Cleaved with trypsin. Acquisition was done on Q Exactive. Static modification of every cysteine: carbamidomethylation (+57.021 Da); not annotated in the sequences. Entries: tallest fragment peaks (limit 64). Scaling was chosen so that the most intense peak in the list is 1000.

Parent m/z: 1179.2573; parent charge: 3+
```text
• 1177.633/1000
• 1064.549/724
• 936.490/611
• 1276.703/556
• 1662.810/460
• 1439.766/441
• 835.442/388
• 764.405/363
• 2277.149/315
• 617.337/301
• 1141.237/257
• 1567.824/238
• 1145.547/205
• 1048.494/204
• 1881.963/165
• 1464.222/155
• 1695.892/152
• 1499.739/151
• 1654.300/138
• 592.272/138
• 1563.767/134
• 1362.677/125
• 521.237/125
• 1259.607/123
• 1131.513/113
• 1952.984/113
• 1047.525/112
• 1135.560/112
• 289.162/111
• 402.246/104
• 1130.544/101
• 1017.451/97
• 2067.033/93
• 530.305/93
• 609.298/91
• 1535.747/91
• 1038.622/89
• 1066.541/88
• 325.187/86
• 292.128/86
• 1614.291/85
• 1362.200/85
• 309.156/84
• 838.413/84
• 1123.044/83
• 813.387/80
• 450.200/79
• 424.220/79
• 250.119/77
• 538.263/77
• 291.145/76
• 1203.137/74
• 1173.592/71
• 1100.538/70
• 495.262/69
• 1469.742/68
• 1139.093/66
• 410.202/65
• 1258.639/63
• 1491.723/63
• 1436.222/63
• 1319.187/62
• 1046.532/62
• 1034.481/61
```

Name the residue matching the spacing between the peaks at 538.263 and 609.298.
The distance between the peaks is 71.035, which fits the residue mass of alanine (A), 71.037.

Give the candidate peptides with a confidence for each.
NPPTGAAGFSCAKPINAGEQQYVLQTAFSQLNR, probability 90%

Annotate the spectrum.
289.162  y2+
291.145  b3-H2O+
292.128  b3-NH3+
309.156  b3+
325.187  int(PIN)
402.246  y3+
410.202  b4+
424.220  int(PPTGA)
450.200  b5-NH3+
521.237  b6-NH3+
530.305  y4+
538.263  b6+
592.272  b7-NH3+
609.298  b7+
617.337  y5+
764.405  y6+
813.387  b9+
835.442  y7+
936.490  y8+
1046.532  y9-H2O+
1047.525  y9-NH3+
1064.549  y9+
1130.544  b22++
1139.093  y20++
1141.237  y32+++
1173.592  p-NH3+++
1177.633  y10+
1203.137  y21++
1259.607  b13+
1276.703  y11+
1362.200  y24++
1439.766  y12+
1464.222  y26++
1469.742  b15+
1499.739  y27++
1563.767  y29++
1567.824  y13+
1614.291  y30++
1654.300  y31-NH3++
1662.810  y31++
1695.892  y14+
1881.963  y16+
1952.984  y17+
2067.033  y18+
2277.149  y20+